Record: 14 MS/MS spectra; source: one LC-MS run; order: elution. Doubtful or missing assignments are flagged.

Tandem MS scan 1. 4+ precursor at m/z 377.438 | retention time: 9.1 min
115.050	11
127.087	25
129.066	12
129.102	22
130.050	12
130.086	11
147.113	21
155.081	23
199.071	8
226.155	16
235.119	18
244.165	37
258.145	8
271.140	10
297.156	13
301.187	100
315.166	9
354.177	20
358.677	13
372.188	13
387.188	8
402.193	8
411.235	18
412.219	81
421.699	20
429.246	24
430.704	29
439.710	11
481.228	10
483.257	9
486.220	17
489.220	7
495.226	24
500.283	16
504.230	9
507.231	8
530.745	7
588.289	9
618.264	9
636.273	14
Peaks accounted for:
147.113,y1
244.165,y2
301.187,y3
429.246,y4
500.283,y5
315.166,y6(2+)
372.188,b2
439.710,b7(2+)
504.230,b8(2+)
129.102,y1-H2O
130.086,y1-NH3
226.155,y2-H2O
411.235,y4-H2O
412.219,y4-NH3
483.257,y5-NH3
354.177,b2-H2O
588.289,b4-H2O
430.704,b7-H2O(2+)
495.226,b8-H2O(2+)
530.745,b9-H2O(2+)
127.087,int GP-CO
155.081,int GP
235.119,int PH
507.231,int PHQGS
636.273,int PHQGSE
Best candidate: EK(gg)PHQGSEAQGPK
Chance of being right: 0.99
Close rivals: -

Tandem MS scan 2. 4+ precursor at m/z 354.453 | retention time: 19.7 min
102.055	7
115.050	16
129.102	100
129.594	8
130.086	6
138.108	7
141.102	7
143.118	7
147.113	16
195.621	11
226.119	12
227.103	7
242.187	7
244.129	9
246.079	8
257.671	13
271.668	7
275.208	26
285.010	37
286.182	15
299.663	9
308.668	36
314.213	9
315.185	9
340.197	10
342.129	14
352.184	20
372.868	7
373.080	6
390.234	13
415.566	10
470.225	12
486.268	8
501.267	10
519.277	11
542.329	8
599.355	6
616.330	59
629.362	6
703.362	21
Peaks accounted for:
147.113,y1
275.208,y2
138.108,y2(2+)
390.234,y3
195.621,y3(2+)
519.277,y4
616.330,y5
308.668,y5(2+)
703.362,y6
352.184,y6(2+)
242.187,b2
599.355,b4
129.102,y1-H2O
130.086,y1-NH3
129.594,y2-NH3(2+)
501.267,y4-H2O
299.663,y5-H2O(2+)
227.103,int PE
244.129,int KD
342.129,int PED
470.225,int PEDK
486.268,int KDK(gg)
102.055,immonium E
Best candidate: LKDK(gg)ISPEDKK
Chance of being right: 0.85
Close rivals: LK(gg)DKISPEDKK - 0.10
Localization is not certain.

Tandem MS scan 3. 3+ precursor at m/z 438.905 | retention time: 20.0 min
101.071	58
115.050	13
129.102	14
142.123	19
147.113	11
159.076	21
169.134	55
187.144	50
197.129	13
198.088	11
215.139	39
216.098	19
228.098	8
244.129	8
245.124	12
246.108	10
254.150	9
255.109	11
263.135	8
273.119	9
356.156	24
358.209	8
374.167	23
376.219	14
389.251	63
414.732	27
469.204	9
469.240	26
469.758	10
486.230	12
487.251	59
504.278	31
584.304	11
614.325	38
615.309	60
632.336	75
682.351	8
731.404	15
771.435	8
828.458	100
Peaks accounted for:
147.113,y1
389.251,y2
504.278,y3
632.336,y4
731.404,y5
828.458,y6
414.732,y6(2+)
215.139,b2
487.251,b5
584.304,b6
129.102,y1-H2O
244.129,y3-NH3(2+)
614.325,y4-H2O
615.309,y4-NH3
469.758,y7-H2O(2+)
197.129,b2-H2O
254.150,b3-H2O
469.240,b5-H2O
187.144,a2
159.076,int TG
198.088,int SQ-H2O
216.098,int SQ
228.098,int TGS-H2O
246.108,int TGS
255.109,int GSQ-H2O
273.119,int GSQ
374.167,int TGSQ
486.230,int QDK(gg)
682.351,int PVQDK(gg)
101.071,immonium Q
Best candidate: ITGSQPVQDK(gg)K
Chance of being right: 0.99
Close rivals: -

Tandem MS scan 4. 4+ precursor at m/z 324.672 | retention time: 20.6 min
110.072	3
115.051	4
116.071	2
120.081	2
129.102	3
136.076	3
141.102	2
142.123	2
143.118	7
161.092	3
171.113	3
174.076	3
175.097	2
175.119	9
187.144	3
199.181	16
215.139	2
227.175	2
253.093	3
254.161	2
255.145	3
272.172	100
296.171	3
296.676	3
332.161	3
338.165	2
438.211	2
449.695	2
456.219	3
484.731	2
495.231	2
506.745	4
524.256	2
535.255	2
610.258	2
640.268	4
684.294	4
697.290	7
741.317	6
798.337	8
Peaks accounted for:
175.119,y1
272.172,y2
524.256,y4
484.731,y7(2+)
535.255,y8(2+)
227.175,b2
254.161,y2-H2O
255.145,y2-NH3
199.181,a2
187.144,int IT-CO
215.139,int IT
253.093,int HD
495.231,int DK(gg)H
610.258,int DK(gg)HD
110.072,immonium H
Best candidate: IITSDK(gg)HDPR
Chance of being right: 0.98
Close rivals: -

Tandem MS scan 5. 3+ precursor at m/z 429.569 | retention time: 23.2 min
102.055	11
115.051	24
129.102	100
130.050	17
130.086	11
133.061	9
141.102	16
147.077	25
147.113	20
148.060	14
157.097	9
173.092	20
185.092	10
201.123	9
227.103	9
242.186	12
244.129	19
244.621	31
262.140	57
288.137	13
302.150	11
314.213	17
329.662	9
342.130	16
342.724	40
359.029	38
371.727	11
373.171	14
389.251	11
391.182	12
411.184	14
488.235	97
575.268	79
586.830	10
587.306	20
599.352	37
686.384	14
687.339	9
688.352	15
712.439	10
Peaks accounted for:
147.113,y1
262.140,y2
391.182,y3
488.235,y4
244.621,y4(2+)
575.268,y5
288.137,y5(2+)
688.352,y6
587.306,y9(2+)
242.186,b2
599.352,b4
712.439,b5
129.102,y1-H2O
130.086,y1-NH3
244.129,y2-H2O
373.171,y3-H2O
157.097,int SP-CO
185.092,int SP
201.123,int IS
227.103,int PE
342.130,int PED
102.055,immonium E
Best candidate: LKDK(gg)ISPEDK
Chance of being right: 0.98
Close rivals: -

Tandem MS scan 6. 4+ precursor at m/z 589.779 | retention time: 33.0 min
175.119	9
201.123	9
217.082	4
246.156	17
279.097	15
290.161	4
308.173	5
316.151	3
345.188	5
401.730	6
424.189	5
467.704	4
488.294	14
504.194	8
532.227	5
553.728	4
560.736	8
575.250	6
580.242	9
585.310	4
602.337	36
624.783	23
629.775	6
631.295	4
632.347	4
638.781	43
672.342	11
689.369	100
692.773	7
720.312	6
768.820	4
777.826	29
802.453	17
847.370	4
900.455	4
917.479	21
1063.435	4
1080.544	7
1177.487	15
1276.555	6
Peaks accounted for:
175.119,y1
246.156,y2
488.294,y3
602.337,y4
689.369,y5
345.188,y5(2+)
802.453,y6
401.730,y6(2+)
917.479,y7
1080.544,y8
308.173,b3
631.295,b6
316.151,b6(2+)
847.370,b8
424.189,b8(2+)
467.704,b9(2+)
1063.435,b10
532.227,b10(2+)
560.736,b11(2+)
1177.487,b12
1276.555,b13
638.781,b13(2+)
720.312,b14(2+)
777.826,b15(2+)
585.310,y4-NH3
672.342,y5-NH3
900.455,y7-NH3
290.161,b3-H2O
580.242,b12-H2O(2+)
629.775,b13-H2O(2+)
768.820,b15-H2O(2+)
201.123,int IS
217.082,int SE
279.097,int YD
Best candidate: GIHGEHSESEGGVYDISNK(gg)AR
Chance of being right: 0.99
Close rivals: -

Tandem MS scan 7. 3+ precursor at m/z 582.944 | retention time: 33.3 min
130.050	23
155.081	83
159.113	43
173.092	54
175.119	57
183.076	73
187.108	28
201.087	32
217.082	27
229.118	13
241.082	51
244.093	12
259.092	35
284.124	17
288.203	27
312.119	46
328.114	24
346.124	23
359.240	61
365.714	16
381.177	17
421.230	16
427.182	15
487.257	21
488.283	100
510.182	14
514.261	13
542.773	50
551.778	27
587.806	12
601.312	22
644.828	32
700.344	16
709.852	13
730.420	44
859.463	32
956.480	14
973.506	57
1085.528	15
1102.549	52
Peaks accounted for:
175.119,y1
288.203,y2
359.240,y3
488.283,y4
730.420,y5
365.714,y5(2+)
859.463,y6
973.506,y7
487.257,y7(2+)
1102.549,y8
551.778,y8(2+)
601.312,y9(2+)
644.828,y10(2+)
201.087,b2
421.230,y6-H2O(2+)
956.480,y7-NH3
1085.528,y8-NH3
542.773,y8-H2O(2+)
700.344,y11-H2O(2+)
183.076,b2-H2O
312.119,b3-H2O
173.092,a2
159.113,int SV-CO
187.108,int SV
217.082,int ES
229.118,int VE
241.082,int EE-H2O
244.093,int EN
259.092,int EE
328.114,int EES-H2O
346.124,int EES
Best candidate: EAEESVENEK(gg)EAIR
Chance of being right: 0.99
Close rivals: -

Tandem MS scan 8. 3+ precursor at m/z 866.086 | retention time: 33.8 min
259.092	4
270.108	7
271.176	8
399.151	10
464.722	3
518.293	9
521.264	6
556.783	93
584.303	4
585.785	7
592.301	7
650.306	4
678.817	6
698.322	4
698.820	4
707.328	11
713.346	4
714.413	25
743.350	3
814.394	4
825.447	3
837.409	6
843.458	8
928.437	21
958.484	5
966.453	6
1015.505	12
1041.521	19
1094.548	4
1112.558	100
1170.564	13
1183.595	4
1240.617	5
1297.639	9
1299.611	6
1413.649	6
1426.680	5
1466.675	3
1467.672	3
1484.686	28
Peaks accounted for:
518.293,y3
714.413,y5
843.458,y6
958.484,y7
1015.505,y8
1112.558,y9
556.783,y9(2+)
1183.595,y10
592.301,y10(2+)
1240.617,y11
1297.639,y12
1426.680,y13
271.176,b3
584.303,b6
713.346,b7
814.394,b8
928.437,b9
464.722,b9(2+)
1041.521,b10
521.264,b10(2+)
1170.564,b11
585.785,b11(2+)
1299.611,b12
650.306,b12(2+)
678.817,b13(2+)
1413.649,b14
707.328,b14(2+)
1484.686,b15
825.447,y6-H2O
1094.548,y9-H2O
698.322,b14-H2O(2+)
698.820,b14-NH3(2+)
1466.675,b15-H2O
1467.672,b15-NH3
259.092,int EE
270.108,int PGD
399.151,int PGDE
Best candidate: KAAPTDETNIEEGGAPGDEPVK(gg)EK
Chance of being right: 0.99
Close rivals: -

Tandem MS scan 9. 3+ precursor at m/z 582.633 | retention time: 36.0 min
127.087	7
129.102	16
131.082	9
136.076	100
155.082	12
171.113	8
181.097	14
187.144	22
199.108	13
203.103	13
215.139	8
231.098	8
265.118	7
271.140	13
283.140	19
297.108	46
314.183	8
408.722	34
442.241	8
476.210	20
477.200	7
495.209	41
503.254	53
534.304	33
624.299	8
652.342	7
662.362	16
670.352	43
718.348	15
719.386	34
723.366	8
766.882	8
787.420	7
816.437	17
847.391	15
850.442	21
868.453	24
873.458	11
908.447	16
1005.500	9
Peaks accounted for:
534.304,y4
662.362,y6
719.386,y7
816.437,y8
408.722,y8(2+)
873.458,y9
231.098,b2
203.103,a2
283.140,int AGPG
136.076,immonium Y
Best candidate: TEK(gg)VTEAGPGGAPVYR
Chance of being right: 0.90
Close rivals: -

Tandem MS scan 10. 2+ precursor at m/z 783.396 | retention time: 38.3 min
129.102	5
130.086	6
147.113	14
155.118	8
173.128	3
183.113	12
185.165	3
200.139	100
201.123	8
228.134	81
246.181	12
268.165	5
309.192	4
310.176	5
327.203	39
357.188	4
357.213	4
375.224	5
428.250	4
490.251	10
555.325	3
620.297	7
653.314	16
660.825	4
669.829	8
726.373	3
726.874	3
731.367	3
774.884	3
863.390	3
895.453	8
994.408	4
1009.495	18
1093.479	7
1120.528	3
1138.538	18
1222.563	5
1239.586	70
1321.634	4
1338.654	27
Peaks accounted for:
147.113,y1
246.181,y2
375.224,y3
490.251,y4
653.314,y5
895.453,y6
1009.495,y7
1138.538,y8
1239.586,y9
620.297,y9(2+)
1338.654,y10
669.829,y10(2+)
726.373,y11(2+)
228.134,b2
327.203,b3
428.250,b4
129.102,y1-H2O
130.086,y1-NH3
357.213,y3-H2O
1120.528,y8-H2O
1222.563,y9-NH3
1321.634,y10-NH3
660.825,y10-H2O(2+)
309.192,b3-H2O
310.176,b3-NH3
200.139,a2
774.884,prec-NH3(2+)
173.128,int VT-CO
183.113,int VT-H2O
201.123,int VT
357.188,int NK(gg)
726.874,y11(2+)+i
Best candidate: NLVTENK(gg)YDEVK
Chance of being right: 0.99
Close rivals: -

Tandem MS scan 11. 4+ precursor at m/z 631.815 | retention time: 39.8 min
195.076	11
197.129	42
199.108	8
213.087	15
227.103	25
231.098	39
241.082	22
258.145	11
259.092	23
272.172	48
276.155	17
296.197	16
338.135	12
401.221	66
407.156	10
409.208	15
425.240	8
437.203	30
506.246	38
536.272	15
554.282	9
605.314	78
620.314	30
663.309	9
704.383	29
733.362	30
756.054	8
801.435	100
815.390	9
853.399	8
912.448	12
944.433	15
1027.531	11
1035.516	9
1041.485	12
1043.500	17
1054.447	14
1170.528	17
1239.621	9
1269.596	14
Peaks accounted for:
276.155,y2
506.246,y4
605.314,y5
704.383,y6
801.435,y7
401.221,y7(2+)
1027.531,y9
1035.516,y17(2+)
756.054,y19(3+)
259.092,b2
554.282,b5
258.145,y2-H2O
663.309,y12-NH3(2+)
912.448,y15-H2O(2+)
241.082,b2-H2O
338.135,b3-H2O
437.203,b4-H2O
536.272,b5-H2O
853.399,b14-H2O(2+)
231.098,a2
197.129,int PV
199.108,int EP-CO
227.103,int EP
296.197,int PVV
425.240,int EPVV
Best candidate: EEPVVEEKK(gg)EDAPEPVVTEEK
Chance of being right: 0.45
Close rivals: EEPVVEEK(gg)KEDAPEPVVTEEK - 0.45
Localization is not certain.

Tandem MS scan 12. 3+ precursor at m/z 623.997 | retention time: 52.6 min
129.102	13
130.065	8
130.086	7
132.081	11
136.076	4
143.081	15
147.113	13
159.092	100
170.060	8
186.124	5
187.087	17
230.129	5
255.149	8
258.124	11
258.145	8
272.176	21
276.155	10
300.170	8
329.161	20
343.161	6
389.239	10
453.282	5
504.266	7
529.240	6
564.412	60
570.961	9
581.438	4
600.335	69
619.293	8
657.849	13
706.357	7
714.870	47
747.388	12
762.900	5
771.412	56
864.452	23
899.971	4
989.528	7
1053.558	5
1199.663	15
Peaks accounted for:
147.113,y1
276.155,y2
389.239,y3
504.266,y4
619.293,y5
747.388,y6
989.528,y7
1199.663,y9
600.335,y9(2+)
657.849,y10(2+)
714.870,y11(2+)
771.412,y12(2+)
864.452,y13(2+)
899.971,y14(2+)
143.081,b2
329.161,b3
129.102,y1-H2O
130.086,y1-NH3
258.145,y2-H2O
706.357,y11-NH3(2+)
762.900,y12-NH3(2+)
230.129,int AW-CO
258.124,int AW
272.176,int WL-CO
300.170,int WL
343.161,int LND
453.282,int PLK(gg)
529.240,int WLND
159.092,immonium W
Best candidate: AAWLNDPLK(gg)KDDIEK
Chance of being right: 0.98
Close rivals: -

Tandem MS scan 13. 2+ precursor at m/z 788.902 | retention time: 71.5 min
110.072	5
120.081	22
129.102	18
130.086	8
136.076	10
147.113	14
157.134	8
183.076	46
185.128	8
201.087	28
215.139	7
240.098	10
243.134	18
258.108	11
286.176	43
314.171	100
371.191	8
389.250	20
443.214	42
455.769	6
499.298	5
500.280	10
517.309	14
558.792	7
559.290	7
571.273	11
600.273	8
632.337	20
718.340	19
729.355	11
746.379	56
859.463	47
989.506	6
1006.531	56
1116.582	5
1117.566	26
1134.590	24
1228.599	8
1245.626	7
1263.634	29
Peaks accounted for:
147.113,y1
389.250,y2
517.309,y3
632.337,y4
746.379,y5
859.463,y6
1006.531,y7
1134.590,y8
1263.634,y9
201.087,b2
314.171,b3
443.214,b4
571.273,b5
718.340,b6
129.102,y1-H2O
130.086,y1-NH3
499.298,y3-H2O
500.280,y3-NH3
729.355,y5-NH3
989.506,y7-NH3
1116.582,y8-H2O
1117.566,y8-NH3
558.792,y8-H2O(2+)
559.290,y8-NH3(2+)
1245.626,y9-H2O
183.076,b2-H2O
286.176,a3
157.134,int AL-CO
185.128,int AL
215.139,int LE-CO
240.098,int EQ-H2O
243.134,int LE
258.108,int EQ
371.191,int LEQ
600.273,int NDQK(gg)
120.081,immonium F
Best candidate: (ac)-SALEQFINDQK(gg)K
Chance of being right: 0.99
Close rivals: -

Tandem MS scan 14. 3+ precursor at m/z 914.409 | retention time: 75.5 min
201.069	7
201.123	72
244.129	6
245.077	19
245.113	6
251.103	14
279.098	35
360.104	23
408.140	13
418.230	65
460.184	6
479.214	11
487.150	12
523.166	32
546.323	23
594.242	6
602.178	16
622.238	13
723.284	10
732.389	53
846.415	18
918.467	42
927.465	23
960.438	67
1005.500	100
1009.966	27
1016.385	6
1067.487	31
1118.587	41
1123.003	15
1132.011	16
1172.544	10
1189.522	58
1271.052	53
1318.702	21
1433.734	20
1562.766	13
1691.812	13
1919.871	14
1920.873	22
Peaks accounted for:
418.230,y4
546.323,y5
732.389,y7
918.467,y8
1005.500,y9
1118.587,y10
1318.702,y12
1433.734,y13
1562.766,y14
1691.812,y15
846.415,y15(2+)
1919.871,y16
960.438,y16(2+)
1009.966,y17(2+)
1067.487,y18(2+)
1132.011,y19(2+)
1189.522,y20(2+)
1271.052,y21(2+)
201.123,b2
479.214,b4
723.284,b6
1123.003,y19-H2O(2+)
245.077,int DE
251.103,int YD-CO
279.098,int YD
360.104,int DED
408.140,int YDE
460.184,int SWGE
487.150,int C(nem)EE
523.166,int YDED
602.178,int C(nem)EED
1920.873,y16+i
Best candidate: SLYDEDVC(nem)EEDSLISWGEKPSSK
Chance of being right: 0.99
Close rivals: -

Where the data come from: The material is from Caenorhabditis elegans. Study of how proteasome loss changes ubiquitinated peptides in young adult Caenorhabditis elegans. Day-5 adult worms were fed control vector RNAi or rpn-6 RNAi, and diGly-modified peptides were enriched and quantified label-free. The sample: material: whole worms; genotype: wild type; time: day 5 of adulthood; extract: diGly (K-ε-GG) peptide enrichment; treatment: rpn-6 RNAi. The proteins were cleaved with trypsin. These are HCD spectra acquired on Q Exactive HF.